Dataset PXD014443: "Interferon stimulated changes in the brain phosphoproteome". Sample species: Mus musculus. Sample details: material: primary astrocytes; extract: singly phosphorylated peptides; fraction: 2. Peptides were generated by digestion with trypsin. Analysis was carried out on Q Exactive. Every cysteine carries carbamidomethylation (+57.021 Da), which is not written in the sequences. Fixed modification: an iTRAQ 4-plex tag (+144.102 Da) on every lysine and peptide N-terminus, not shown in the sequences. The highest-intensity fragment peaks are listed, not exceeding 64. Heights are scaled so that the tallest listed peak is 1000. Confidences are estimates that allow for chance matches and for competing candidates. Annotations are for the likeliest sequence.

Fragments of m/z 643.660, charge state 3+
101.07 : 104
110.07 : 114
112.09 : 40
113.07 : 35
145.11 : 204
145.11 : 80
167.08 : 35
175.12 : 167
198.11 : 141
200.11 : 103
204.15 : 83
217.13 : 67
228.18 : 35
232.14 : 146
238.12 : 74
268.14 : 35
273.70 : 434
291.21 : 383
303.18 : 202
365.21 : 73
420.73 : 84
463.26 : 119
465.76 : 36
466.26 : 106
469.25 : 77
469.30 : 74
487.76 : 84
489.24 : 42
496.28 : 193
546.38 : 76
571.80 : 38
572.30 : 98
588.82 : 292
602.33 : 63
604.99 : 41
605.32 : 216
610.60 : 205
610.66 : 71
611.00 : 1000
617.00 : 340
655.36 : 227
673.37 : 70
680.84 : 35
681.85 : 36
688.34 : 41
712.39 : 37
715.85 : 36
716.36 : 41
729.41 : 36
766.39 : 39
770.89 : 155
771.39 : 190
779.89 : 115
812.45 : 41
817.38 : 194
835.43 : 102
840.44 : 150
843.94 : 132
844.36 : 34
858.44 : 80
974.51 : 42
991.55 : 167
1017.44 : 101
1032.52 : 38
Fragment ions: y1 +K (291.21), y3 +GD (463.26), y3(2+) (232.14), y7 (991.55), y7(2+) (496.28), y9(2+) +GQ (588.82), y11(2+) +AD (681.85), y4-NH3 (602.33), y5-H2O (729.41), y5-H2O(2+) (365.21), y7-NH3 (974.51), y7-NH3(2+) (487.76), y12-H3PO4(2+) (716.36), b3-H3PO4 (469.30), b5-H3PO4 (655.36), b6-H3PO4 (712.39), b7-H3PO4 (840.44), b7-H3PO4(2+) (420.73), b8-H3PO4(2+) (469.25), b13-H3PO4(2+) (770.89), p-H3PO4(3+) (611.00), imm. Q (101.07), imm. R-NH3 (112.09), intact tag (145.11), b13-H3PO4(2+) 13C (771.39)
Peptide call: RVS[Phospho]ADGQPFQRGDK
P(correct): 99%
Mods: phosphorylation on S3; Formula: C73[13C]6H130N25[15N]2O27P; Calculated monoisotopic mass: 1927.9509 Da; Source protein: E3 ubiquitin-protein ligase MIB2 (Mib2, Q8R516); Location: 249-262; Protein's organism: Mus musculus; Observed mass: 1927.958 Da